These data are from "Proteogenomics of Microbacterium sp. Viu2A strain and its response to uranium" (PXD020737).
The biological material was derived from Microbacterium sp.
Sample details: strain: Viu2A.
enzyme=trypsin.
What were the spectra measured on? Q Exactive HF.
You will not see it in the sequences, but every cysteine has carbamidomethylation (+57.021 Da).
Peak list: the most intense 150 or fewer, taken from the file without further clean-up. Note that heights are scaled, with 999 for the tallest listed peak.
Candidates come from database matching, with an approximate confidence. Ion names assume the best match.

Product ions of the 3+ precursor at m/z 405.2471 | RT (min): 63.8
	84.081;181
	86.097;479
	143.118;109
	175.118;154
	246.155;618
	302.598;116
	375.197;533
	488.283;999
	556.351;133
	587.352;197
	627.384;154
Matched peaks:
m/z 175.118: y_1 +R
m/z 246.155: y_2 +A
m/z 375.197: y_3 +E
m/z 488.283: y_4 +L
m/z 587.352: y_5 +V
m/z 556.351: b_6
m/z 627.384: b_7 +A
m/z 84.081: imm. K-NH3
m/z 86.097: imm. L/I
Plausible peptides:
- KAGLSVAVLEAR	99%
Monoisotopic mass: 1212.7190 Da
Backbone bonds with an ion: 6 of 11
Measured neutral mass: 1212.719 Da